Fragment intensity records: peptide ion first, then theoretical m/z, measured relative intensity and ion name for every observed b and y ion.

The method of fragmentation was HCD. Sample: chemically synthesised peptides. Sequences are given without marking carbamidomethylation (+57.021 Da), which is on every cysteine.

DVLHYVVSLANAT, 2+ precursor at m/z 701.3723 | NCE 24
120.066, 5 "y1";
191.103, 13 "y2";
305.146, 9 "y3";
376.183, 8 "y4";
457.243, 7 "b8++";
465.246, 7 "b4";
489.267, 3 "y5";
513.785, 15 "b9++";
549.303, 41 "b10++";
576.299, 7 "y6";
606.325, 19 "b11++";
628.309, 9 "b5";
641.843, 100 "b12++";
675.367, 3 "y7";
727.377, 18 "b6";
826.446, 39 "b7";
913.478, 21 "b8";
1026.562, 12 "b9";
1097.599, 43 "b10";
1211.642, 13 "b11";
1282.679, 3 "b12"

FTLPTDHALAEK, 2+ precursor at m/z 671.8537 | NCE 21
147.113, 5 "y1";
249.123, 20 "b2";
276.155, 4 "y2";
347.193, 6 "y3";
362.207, 6 "b3";
460.277, 2 "y4";
491.254, 100 "y9++";
531.314, 2 "y5";
547.796, 80 "y10++";
598.320, 11 "y11++";
598.801, 3 "b11++";
668.373, 7 "y6";
675.335, 3 "b6";
783.400, 2 "y7";
812.394, 1 "b7";
884.447, 5 "y8";
981.500, 82 "y9";
996.515, 4 "b9";
1067.552, 3 "b10";
1094.584, 9 "y10";
1196.595, 6 "b11"

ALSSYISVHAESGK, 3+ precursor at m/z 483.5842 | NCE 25
147.113, 1 "y1";
185.128, 21 "b2";
204.134, 1 "y2";
272.160, 2 "b3";
291.166, 4 "y3";
314.656, 2 "y6++";
364.190, 2 "y7++";
407.706, 4 "y8++";
420.209, 2 "y4";
464.248, 12 "y9++";
491.246, 5 "y5";
545.780, 19 "y10++";
589.296, 17 "y11++";
628.305, 11 "y6";
632.812, 100 "y12++";
689.354, 3 "y13++";
727.373, 5 "y7";
814.405, 27 "y8";
927.489, 10 "y9";
1090.553, 2 "y10"

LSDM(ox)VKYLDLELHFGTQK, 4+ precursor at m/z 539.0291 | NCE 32
147.113, 33 "y1";
201.123, 22 "b2";
275.171, 4 "y2";
359.188, 25 "y6++";
376.219, 3 "y3";
415.730, 20 "y7++";
433.241, 17 "y4";
434.235, 3 "y11+++";
463.186, 3 "b4";
480.251, 7 "y8++";
536.793, 34 "y9++";
541.265, 5 "b9++";
564.310, 4 "y14+++";
574.292, 1 "b14+++";
580.309, 38 "y5";
593.299, 1 "b15+++";
594.306, 15 "y10++";
613.322, 13 "y15+++";
650.848, 11 "y11++";
651.664, 25 "y16+++";
662.329, 3 "b11++";
680.675, 100 "y17+++";
690.349, 3 "b6";
717.368, 29 "y6";
732.380, 19 "y12++";
787.400, 3 "b13++";
796.428, 16 "y13++";
830.452, 15 "y7";
845.962, 6 "y14++";
853.412, 6 "b7";
889.445, 1 "b15++";
919.479, 2 "y15++";
959.495, 7 "y8";
1072.579, 3 "y9";
1081.523, 4 "b9";
1187.605, 4 "y10";
1323.650, 4 "b11"

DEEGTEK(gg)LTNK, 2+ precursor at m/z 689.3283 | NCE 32
147.113, 17 "y1";
245.077, 100 "b2";
261.156, 31 "y2";
362.203, 51 "y3";
374.119, 15 "b3";
431.141, 6 "b4";
474.261, 5 "y7++";
475.287, 41 "y4";
567.293, 11 "y9++";
631.815, 7 "y10++";
717.425, 34 "y5";
846.468, 41 "y6";
947.516, 31 "y7";
1004.537, 99 "y8";
1016.453, 4 "b8";
1133.580, 45 "y9"